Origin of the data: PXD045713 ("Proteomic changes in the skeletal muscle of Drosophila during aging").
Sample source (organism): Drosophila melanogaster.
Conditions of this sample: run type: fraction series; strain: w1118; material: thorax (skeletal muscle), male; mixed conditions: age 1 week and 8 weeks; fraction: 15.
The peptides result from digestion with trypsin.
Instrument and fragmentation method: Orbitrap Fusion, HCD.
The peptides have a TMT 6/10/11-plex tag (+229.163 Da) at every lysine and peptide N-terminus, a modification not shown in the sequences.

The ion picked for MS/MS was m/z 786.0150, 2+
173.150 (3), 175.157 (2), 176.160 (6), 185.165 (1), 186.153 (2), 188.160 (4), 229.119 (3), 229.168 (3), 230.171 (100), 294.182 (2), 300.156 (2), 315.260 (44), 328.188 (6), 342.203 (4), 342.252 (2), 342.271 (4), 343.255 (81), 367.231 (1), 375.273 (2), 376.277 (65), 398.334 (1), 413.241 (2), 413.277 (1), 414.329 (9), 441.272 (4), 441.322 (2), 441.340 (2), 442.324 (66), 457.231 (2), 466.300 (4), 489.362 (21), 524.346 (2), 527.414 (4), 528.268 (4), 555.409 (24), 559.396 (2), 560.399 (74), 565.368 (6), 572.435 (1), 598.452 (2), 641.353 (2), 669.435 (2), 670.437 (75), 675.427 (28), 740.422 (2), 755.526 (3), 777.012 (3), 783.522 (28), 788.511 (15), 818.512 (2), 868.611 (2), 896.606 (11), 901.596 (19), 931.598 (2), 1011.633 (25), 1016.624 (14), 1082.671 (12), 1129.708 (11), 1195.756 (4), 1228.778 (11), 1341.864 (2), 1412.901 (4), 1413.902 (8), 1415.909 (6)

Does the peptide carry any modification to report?
No reportable modification.

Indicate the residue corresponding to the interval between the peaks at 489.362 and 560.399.
For a gap of 71.037, the match is alanine (A), with residue mass 71.037.

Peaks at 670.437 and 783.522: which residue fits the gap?
The gap comes to 113.085. The residue that fits is leucine or isoleucine (L/I), residue mass 113.084.

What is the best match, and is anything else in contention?
- IVIDLIDAIK	firm

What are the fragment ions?
376.277 -> y1+ | 489.362 -> y2+ | 560.399 -> y3+ | 675.427 -> y4+ | 788.511 -> y5+ | 901.596 -> y6+ | 1016.624 -> y7+ | 1129.708 -> y8+ | 1228.778 -> y9+ | 343.255 -> b1+ | 442.324 -> b2+ | 555.409 -> b3+ | 670.437 -> b4+ | 783.522 -> b5+ | 896.606 -> b6+ | 1011.633 -> b7+ | 1082.671 -> b8+ | 1195.756 -> b9+ | 315.260 -> a1+ | 414.329 -> a2+ | 527.414 -> a3+ | 755.526 -> a5+ | 868.611 -> a6+ | 777.012 -> precursor-H2O++ | 229.119 -> int(ID) | 300.156 -> int(IDA) | 328.188 -> int(VID) | 342.203 -> int(IDL) | 413.241 -> int(LIDA) | 441.272 -> int(VIDL) | 457.231 -> int(DLID) | 230.171 -> tag ion

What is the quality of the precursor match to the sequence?
Against the calculated m/z of 786.0128, the error is +2.7 ppm.

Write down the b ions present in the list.
b1, b2, b3, b4, b5, b6, b7, b8 and b9.

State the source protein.
SD23213p (Fim-RD, D0IQI3), residues 549 to 558; it is shared, with other genes numbering 1.